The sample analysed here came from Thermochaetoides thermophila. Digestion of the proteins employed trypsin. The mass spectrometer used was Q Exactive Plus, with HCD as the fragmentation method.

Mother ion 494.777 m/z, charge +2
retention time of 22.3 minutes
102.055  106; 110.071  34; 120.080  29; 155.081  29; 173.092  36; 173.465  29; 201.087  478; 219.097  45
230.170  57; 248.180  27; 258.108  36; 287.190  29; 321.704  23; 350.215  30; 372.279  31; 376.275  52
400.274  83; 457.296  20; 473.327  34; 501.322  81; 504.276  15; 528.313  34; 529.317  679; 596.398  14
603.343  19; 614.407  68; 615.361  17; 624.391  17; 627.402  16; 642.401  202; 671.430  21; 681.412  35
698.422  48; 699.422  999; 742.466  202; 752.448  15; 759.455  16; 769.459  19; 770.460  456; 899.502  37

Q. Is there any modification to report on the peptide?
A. Yes, the peptide is modified: a TMT 6/10/11-plex tag on the N-terminus.

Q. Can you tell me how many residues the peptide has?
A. 8 residues.

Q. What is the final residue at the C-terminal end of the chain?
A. A (alanine).

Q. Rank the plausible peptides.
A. {"(tmt)-GLEIGAEA": "99%"}

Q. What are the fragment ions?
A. y2 (219.097), b1 (287.190), b2 (400.274), b3 (529.317), b4 (642.401), b5 (699.422), b6 (770.460), b7 (899.502), y2-H2O (201.087), b4-H2O (624.391), b5-H2O (681.412), b6-H2O (752.448), a2 (372.279), a3 (501.322), a4 (614.407), a5 (671.430), a6 (742.466), internal GAE (258.108), imm. E (102.055), tag ion (230.170)

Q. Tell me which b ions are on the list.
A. b1, b2, b3, b4, b5, b6 and b7.

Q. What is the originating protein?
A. Protein farnesyltransferase/geranylgeranyltransferase type-1 subunit alpha (CTHT_0065490, G0SG91, Chaetomium thermophilum), residues 323 to 330.

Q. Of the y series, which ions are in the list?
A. y2.

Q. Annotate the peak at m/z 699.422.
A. The ion observed at m/z 699.422 is b5. It represents the first 5 residues (GLEIG), charge 1+.